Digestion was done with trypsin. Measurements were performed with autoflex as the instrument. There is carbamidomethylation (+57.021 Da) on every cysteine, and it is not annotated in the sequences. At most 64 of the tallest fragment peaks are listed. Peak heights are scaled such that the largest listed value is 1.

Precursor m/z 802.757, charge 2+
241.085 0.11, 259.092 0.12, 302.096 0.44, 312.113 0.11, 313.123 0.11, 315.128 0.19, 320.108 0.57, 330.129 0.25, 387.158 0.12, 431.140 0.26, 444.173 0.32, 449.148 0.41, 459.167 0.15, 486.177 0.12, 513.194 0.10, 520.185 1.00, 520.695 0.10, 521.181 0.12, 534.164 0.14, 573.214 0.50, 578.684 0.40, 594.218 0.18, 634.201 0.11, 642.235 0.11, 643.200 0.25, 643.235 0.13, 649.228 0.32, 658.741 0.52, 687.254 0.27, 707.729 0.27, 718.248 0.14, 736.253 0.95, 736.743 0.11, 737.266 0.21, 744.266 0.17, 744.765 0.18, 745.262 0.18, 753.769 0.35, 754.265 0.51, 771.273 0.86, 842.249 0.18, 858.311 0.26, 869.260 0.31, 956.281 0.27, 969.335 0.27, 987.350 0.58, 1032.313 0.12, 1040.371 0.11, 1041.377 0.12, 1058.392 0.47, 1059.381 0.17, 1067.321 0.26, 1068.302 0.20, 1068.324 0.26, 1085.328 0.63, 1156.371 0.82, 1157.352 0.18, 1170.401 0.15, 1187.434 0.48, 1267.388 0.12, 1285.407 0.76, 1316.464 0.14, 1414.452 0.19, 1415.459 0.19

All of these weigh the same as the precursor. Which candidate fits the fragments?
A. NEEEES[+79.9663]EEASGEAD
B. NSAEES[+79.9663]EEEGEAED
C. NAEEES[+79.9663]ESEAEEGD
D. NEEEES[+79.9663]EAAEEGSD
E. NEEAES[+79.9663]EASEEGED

C, NAEEES[+79.9663]ESEAEEGD. b and y ion matches: 0 for A, 4 for B, 15 for C, 0 for D and 9 for E.

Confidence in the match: 99%
Ion assignments:
mz,ion
520.185,y(5)
736.253,y(7)
771.273,b(7)-H3PO4
1156.371,b(10)
1285.407,b(11)
1085.328,b(9)
987.350,b(9)-H3PO4
320.108,y(3)
754.265,precursor-H3PO4²⁺ M+1
573.214,b(5)
1187.434,b(11)-H3PO4
1058.392,b(10)-H3PO4
302.096,y(3)-H2O
449.148,y(4)
753.769,precursor-H3PO4²⁺
444.173,b(4)
649.228,y(6)
869.260,b(7)
956.281,b(8)
431.140,y(4)-H2O
858.311,b(8)-H3PO4
1068.324,b(9)-H2O M+1
1067.321,b(9)-H2O
330.129,AEE internal
1068.302,b(9)-NH3
315.128,b(3)
1414.452,b(12)
1415.459,b(12) M+1
459.167,AEEE internal
718.248,y(7)-H2O
1316.464,b(12)-H3PO4
1032.313,y(9)
1267.388,b(11)-H2O
259.092,EE internal
642.235,b(6)-H3PO4